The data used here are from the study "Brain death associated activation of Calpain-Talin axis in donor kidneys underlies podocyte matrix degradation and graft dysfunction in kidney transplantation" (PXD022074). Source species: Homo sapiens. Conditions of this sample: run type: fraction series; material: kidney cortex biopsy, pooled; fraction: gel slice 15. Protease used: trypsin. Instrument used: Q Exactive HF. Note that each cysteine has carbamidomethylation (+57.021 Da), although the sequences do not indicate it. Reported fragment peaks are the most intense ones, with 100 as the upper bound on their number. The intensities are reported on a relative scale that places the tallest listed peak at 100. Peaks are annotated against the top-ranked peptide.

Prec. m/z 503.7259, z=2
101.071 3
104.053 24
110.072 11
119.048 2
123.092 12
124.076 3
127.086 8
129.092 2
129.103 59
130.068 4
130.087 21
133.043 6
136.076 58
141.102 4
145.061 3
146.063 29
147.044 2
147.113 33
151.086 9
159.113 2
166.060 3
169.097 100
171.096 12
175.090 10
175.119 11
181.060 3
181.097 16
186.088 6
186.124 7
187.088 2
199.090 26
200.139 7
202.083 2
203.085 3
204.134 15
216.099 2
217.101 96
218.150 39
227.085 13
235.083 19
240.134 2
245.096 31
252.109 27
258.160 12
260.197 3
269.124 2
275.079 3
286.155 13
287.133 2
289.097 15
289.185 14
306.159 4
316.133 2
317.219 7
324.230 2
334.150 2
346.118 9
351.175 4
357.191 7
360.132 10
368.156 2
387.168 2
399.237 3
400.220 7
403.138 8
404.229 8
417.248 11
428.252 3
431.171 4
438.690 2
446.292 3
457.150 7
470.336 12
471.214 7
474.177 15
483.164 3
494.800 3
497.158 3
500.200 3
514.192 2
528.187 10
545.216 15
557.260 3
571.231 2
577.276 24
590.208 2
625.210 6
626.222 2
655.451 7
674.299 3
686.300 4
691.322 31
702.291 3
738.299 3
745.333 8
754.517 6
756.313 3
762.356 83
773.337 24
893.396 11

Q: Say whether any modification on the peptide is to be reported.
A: Yes, acetylation on the N-terminus.

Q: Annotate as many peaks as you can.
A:
y1+: 147.113
y2+: 218.150
y3+: 289.185
y4+: 417.248
y5+: 577.276
y6+: 691.322
y7+: 762.356
y8+: 893.396
b2+: 245.096
b3+: 316.133
b5+: 590.208
y1-H2O+: 129.103
y1-NH3+: 130.087
y2-H2O+: 200.139
y4-H2O+: 399.237
y4-NH3+: 400.220
y6-NH3+: 674.299
y7-NH3+: 745.333
y8-NH3++: 438.690
b2-H2O+: 227.085
a2+: 217.101
int. ANC: 346.118
int. CQA: 360.132
int. NCQ: 403.138
int. CQAA: 431.171
int. ANCQ: 474.177
imm(Q): 101.071
imm(M): 104.053
imm(C(cam)): 133.043

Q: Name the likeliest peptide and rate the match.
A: (ac)-AMANCQAAK 0.85

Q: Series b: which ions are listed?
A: b2, b3 and b5.

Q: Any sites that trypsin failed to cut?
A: It has none.

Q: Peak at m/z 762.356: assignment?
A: Peak m/z 762.356 -> y7+: the last 7 residues (ANCQAAK), charge 1+.